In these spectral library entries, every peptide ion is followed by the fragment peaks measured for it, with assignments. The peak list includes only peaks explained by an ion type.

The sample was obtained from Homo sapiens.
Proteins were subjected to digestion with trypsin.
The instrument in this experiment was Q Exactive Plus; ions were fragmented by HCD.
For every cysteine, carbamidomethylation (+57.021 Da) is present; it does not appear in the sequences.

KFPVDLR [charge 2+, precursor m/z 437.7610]
70.066 [15] [imm. P]
72.081 [8] [imm. V]
84.081 [47] [imm. K-NH3]
86.097 [40] [imm. L/I]
101.108 [6] [a1]
120.081 [13] [imm. F]
175.119 [10] [y1]
258.162 [7] [b2-H2O]
259.142 [5] [b2-NH3]
276.173 [11] [b2]
288.202 [61] [y2]
300.179 [23] [y5²⁺]
312.154 [7] [int. PVD]
373.713 [2] [y6²⁺]
403.228 [4] [y3]
502.297 [4] [y4]
582.323 [5] [y5-NH3]
587.319 [2] [b5]
599.350 [100] [y5]
746.418 [20] [y6]
Posterior probability: 99%

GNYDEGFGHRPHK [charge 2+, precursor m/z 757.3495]
136.076 [78] [imm. Y]
172.071 [65] [b2]
235.119 [50] [int. PH]
381.222 [98] [y3]
532.771 [73] [y9²⁺]
537.321 [46] [y4]
671.817 [43] [y11²⁺]
674.383 [40] [y5]
684.296 [50] [b12²⁺]
731.400 [72] [y6]
748.345 [84] [p-H2O²⁺]
935.494 [100] [y8]
1133.458 [49] [b10]
1179.566 [39] [y10]
Posterior probability: 99%

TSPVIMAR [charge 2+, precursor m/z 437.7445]
70.066 [35] [imm. P]
72.081 [28] [imm. V]
74.061 [15] [a1]
86.097 [100] [imm. L/I]
157.097 [5] [int. SP-CO]
161.092 [9] [a2]
169.133 [16] [int. PV-CO]
175.119 [29] [y1]
185.092 [9] [int. SP]
189.087 [8] [b2]
197.129 [14] [int. PV]
343.704 [17] [y6²⁺]
490.280 [20] [y4]
589.348 [8] [y5]
686.402 [15] [y6]
Posterior probability: 95%

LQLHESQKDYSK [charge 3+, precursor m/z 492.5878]
110.071 [87] [imm. H]
129.102 [84] [y1-H2O]
130.086 [40] [y1-NH3]
136.076 [100] [imm. Y]
147.113 [61] [y1]
234.143 [20] [y2]
242.149 [24] [b2]
251.151 [24] [int. LH]
384.694 [24] [y6²⁺]
397.208 [21] [y3]
561.262 [49] [y9²⁺]
617.806 [60] [y10²⁺]
672.825 [24] [y11-H2O²⁺]
673.325 [46] [y11-NH3²⁺]
855.413 [25] [y7]
984.455 [32] [y8]
Posterior probability: 99%